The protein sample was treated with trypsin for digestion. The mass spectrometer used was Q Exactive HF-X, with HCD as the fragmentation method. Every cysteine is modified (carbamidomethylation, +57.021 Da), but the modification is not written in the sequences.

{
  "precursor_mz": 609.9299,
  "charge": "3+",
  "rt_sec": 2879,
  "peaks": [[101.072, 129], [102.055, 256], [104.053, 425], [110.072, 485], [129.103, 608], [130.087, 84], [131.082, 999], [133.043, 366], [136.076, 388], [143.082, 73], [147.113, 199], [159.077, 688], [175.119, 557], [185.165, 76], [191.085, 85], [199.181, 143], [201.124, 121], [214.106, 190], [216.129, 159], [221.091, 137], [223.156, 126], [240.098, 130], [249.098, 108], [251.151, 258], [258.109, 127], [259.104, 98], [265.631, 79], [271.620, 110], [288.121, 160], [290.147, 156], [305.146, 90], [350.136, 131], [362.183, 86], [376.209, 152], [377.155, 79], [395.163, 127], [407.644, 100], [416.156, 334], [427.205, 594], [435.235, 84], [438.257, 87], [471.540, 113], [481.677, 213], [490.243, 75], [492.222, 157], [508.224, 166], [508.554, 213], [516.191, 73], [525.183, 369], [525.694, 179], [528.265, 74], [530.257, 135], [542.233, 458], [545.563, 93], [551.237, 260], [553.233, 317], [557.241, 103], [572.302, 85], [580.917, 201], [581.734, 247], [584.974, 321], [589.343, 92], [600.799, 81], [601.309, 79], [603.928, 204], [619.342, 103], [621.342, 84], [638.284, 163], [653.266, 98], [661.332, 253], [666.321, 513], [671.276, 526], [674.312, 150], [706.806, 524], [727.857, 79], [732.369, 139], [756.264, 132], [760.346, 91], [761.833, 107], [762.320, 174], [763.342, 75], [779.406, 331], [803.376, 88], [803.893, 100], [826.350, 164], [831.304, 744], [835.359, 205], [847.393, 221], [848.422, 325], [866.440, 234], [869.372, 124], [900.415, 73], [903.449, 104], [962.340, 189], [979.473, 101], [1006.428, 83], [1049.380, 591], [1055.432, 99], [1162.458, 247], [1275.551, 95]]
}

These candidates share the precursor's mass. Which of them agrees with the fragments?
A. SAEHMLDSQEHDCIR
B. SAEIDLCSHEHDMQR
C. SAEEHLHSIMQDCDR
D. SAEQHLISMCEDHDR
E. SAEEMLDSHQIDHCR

D, SAEQHLISMCEDHDR. Matched b and y fragment ions: 4 for A, 4 for B, 5 for C, 24 for D and 4 for E.

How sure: confident
Assignments: Imm-Q (101.072); Imm-E (102.055); Imm-M (104.053); Imm-H (110.072); a2 (131.082); Imm-C(cam) (133.043); b2 (159.077); y1 (175.119); IS internal (201.124); y3²⁺ (214.106); HL-CO internal (223.156); EQ-H2O internal (240.098); HL internal (251.151); EQ internal (258.109); y4²⁺ (271.620); b3 (288.121); y2 (290.147); y6-NH3²⁺ (407.644); y6²⁺ (416.156); y3 (427.205); y7²⁺ (481.677); b9-H2O²⁺ (490.243); y8-H2O²⁺ (516.191); y4 (542.233); b5 (553.233); y13³⁺ (557.241); y14³⁺ (580.917); y9²⁺ (581.734); precursor-H2O³⁺ (603.928); y10²⁺ (638.284); y5-H2O (653.266); b6 (666.321); y5 (671.276); y11²⁺ (706.806); y12-H2O²⁺ (761.833); y12-NH3²⁺ (762.320); b7 (779.406); y13-H2O²⁺ (826.350); y6 (831.304); y13²⁺ (835.359); b8-H2O (848.422); b8 (866.440); y7 (962.340); b9-H2O (979.473); y8 (1049.380); y9 (1162.458); y10 (1275.551)